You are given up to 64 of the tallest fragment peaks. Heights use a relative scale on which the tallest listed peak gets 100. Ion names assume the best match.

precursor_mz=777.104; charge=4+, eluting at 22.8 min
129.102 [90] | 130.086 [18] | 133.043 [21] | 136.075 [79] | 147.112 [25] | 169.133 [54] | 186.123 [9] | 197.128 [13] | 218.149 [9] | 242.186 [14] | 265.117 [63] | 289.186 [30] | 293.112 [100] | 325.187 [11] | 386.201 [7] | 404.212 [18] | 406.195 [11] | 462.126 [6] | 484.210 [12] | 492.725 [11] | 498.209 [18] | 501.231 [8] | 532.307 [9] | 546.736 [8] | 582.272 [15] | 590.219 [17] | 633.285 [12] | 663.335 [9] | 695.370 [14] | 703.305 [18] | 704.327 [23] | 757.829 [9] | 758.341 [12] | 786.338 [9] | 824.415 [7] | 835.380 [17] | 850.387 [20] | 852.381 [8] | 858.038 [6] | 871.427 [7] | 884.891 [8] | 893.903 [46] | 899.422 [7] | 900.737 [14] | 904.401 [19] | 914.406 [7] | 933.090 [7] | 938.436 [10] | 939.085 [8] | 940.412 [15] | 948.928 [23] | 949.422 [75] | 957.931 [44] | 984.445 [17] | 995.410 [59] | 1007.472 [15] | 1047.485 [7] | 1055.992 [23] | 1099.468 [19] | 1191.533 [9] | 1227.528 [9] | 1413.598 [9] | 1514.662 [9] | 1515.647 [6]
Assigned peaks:
y1	147.112
y2	218.149
y3	289.186
y4	404.212
y5	532.307
y6	695.370
y7	824.415
y8	984.445
y8++	492.725
y9	1099.468
y10	1227.528
y11	1413.598
y12	1514.662
y12++	757.829
y14++	850.387
y15++	893.903
y16++	957.931
y17++	1007.472
y18++	1055.992
y18+++	704.327
y22+++	858.038
y23+++	900.737
y24+++	938.436
b2	293.112
b3	406.195
b5	663.335
b7	835.380
b8	995.410
b8++	498.209
b9++	546.736
b10	1191.533
y1-H2O	129.102
y1-NH3	130.086
y4-H2O	386.201
y8-NH3++	484.210
y15-H2O++	884.891
y16-H2O++	948.928
y16-NH3++	949.422
y18-NH3++	1047.485
a2	265.117
internal PV-CO	169.133
internal GK	186.123
internal PV	197.128
internal IK	242.186
internal PVQ	325.187
internal EGDC(+57.02)	462.126
immonium C(cam)	133.043
immonium Y	136.075
Call: YEIKEGDC(+57.02)PVQSGKTWQDC(+57.02)EYKDAAK (0.99)
Chemical formula: C133H201N35O47S2
Explained intensity: 87%
Residues the ladder does not order: Y1-E2, G6-D7, G13-K14

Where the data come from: The sample originates from Homo sapiens. Experimental condition: material: urine; clinical group: healthy; extract: protein fraction (ultrafiltration retentate, digested); fraction: fraction 7-9; method: LC-MS/MS, Q Exactive. The spectra were recorded with HCD fragmentation.